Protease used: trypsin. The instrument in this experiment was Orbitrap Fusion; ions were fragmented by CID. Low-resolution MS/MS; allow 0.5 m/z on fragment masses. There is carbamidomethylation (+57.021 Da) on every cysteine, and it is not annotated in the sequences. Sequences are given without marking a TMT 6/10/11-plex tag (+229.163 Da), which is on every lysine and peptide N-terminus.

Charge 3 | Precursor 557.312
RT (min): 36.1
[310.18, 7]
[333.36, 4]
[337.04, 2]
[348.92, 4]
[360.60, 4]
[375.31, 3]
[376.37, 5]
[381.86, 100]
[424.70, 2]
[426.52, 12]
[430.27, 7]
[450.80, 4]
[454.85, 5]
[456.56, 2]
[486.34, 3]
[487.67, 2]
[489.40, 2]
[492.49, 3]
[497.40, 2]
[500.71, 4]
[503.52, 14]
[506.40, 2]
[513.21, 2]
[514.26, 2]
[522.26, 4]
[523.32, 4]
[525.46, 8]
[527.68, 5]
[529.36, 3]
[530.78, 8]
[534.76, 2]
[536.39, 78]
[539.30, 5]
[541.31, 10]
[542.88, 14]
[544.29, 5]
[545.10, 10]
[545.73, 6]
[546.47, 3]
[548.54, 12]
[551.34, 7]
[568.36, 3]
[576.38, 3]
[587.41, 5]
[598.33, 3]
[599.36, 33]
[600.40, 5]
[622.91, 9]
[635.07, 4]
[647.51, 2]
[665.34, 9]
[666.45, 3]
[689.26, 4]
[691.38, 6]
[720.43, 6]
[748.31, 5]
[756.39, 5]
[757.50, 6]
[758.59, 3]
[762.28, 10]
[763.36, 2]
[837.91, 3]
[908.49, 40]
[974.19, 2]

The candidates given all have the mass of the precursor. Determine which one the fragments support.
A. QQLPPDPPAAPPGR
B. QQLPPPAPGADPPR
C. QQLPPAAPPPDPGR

A, peptide QQLPPDPPAAPPGR.

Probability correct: 0.99
What each peak is:
y8 2+: 381.86
b2: 486.34
b7 2+: 503.52
y11 2+: 536.39
b8-H2O 2+: 542.88
y6: 568.36
b3: 599.36
b3 M+1: 600.40
b10 2+: 622.91
y7: 665.34
y7 M+1: 666.45
y8: 762.28
y8 M+1: 763.36
b6: 908.49